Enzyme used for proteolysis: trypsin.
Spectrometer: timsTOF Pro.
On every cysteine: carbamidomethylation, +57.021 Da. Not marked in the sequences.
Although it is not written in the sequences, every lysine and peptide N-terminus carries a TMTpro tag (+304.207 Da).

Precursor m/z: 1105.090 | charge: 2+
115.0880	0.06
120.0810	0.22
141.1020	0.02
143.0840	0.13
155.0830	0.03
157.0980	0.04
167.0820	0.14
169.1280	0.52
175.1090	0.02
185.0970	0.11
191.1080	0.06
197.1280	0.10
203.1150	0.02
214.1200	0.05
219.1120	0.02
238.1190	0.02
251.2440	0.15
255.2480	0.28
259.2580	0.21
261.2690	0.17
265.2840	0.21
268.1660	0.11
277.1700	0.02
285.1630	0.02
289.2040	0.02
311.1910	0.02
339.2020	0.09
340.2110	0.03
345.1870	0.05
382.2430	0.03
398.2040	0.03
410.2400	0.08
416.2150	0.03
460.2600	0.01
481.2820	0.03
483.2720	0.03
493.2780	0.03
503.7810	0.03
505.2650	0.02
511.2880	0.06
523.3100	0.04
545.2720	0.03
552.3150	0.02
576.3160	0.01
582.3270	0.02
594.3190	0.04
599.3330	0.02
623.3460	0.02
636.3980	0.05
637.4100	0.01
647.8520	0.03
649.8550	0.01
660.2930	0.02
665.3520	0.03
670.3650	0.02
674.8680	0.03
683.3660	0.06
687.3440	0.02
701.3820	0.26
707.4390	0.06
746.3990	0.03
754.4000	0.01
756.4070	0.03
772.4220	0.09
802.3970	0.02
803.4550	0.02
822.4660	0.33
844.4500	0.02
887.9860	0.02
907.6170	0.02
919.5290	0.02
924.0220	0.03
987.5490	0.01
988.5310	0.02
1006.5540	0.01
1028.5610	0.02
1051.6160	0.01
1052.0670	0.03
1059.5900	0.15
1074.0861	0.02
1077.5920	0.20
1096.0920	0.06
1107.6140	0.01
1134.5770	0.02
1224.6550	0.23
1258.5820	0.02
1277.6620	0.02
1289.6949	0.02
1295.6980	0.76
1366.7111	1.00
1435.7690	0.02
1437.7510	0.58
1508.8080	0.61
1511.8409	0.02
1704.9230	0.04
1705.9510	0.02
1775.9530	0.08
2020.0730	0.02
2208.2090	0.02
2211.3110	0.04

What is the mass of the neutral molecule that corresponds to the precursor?
2208.165 Da; that is (m/z − 1.00728) times 2.

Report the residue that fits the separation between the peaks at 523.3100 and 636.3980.
That is a gap of 113.0880, so it matches leucine or isoleucine (L/I) (residue mass 113.0841).

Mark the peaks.
505.2650 = y6, 701.3820 = y8, 772.4220 = y9, 523.3100 = b2, 636.3980 = b3, 707.4390 = b4, 822.4660 = b5, 919.5290 = b6, 1006.5540 = b7, 1077.5920 = b8, 1224.6550 = b9, 1295.6980 = b10, 1366.7111 = b11, 1437.7510 = b12, 1508.8080 = b13, 1704.9230 = b15, 1775.9530 = b16, 416.2150 = y5-H2O, 683.3660 = y8-H2O, 754.4000 = y9-H2O, 988.5310 = b7-H2O, 1059.5900 = b8-H2O, 1277.6620 = b10-H2O, 1096.0920 = prec-H2O^2+, 197.1280 = int PV, 214.1200 = int AAA, 219.1120 = int AF, 268.1660 = int APV, 339.2020 = int AAPV, 410.2400 = int PVAAA, 511.2880 = int PVAAAT, 545.2720 = int PSAFAA, 120.0810 = immonium F

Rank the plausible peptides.
AFLADPSAFAAAAPVAAATTA (0.99)